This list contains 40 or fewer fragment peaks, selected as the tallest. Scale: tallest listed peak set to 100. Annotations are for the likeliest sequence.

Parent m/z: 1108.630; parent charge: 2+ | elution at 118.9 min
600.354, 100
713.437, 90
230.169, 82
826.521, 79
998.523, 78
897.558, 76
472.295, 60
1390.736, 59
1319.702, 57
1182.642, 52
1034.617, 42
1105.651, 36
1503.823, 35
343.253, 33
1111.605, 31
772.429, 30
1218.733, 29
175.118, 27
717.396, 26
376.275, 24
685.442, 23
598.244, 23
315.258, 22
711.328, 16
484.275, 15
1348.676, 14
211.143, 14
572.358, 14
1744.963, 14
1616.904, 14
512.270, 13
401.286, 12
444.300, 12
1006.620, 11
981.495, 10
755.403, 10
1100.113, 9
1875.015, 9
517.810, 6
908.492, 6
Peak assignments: {"175.118": "y1", "211.143": "int LP", "230.169": "cleaved tag", "315.258": "a1", "343.253": "b1", "401.286": "y3", "444.300": "a2", "472.295": "b2", "484.275": "int EQLL", "572.358": "a3", "598.244": "int PENQE", "600.354": "b3", "685.442": "a4", "711.328": "int PENQEI", "713.437": "b4", "755.403": "y6-NH3", "772.429": "y6", "826.521": "b5", "897.558": "b6", "908.492": "b14++", "981.495": "y8-NH3", "998.523": "y8", "1006.620": "a7", "1034.617": "b7", "1100.113": "precursor-NH3++", "1105.651": "b8", "1111.605": "y9", "1182.642": "y10", "1218.733": "b9", "1319.702": "y11", "1390.736": "y12", "1503.823": "y13", "1616.904": "y14", "1744.963": "y15"}
Best candidate: [TMT6plex]-LEQLLAHALPENQEIIR - 99%
PTMs: a TMT 6/10/11-plex tag on the N-terminus | Calculated mass: 2215.2528 Da | Bonds covered: 12 of 16 | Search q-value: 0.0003 | Species: Drosophila melanogaster | Neutral mass: 2215.245 Da | Residues the ladder does not order: P10-E11, N12-E14

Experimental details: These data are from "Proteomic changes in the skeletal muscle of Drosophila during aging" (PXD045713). The sample comes from Drosophila melanogaster. Conditions of this sample: run type: fraction series; strain: w1118; material: thorax (skeletal muscle), male; mixed conditions: age 1 week and 8 weeks; fraction: 4. Enzyme used for proteolysis: trypsin. Peptides were fragmented with HCD and the spectra were recorded on Orbitrap Fusion.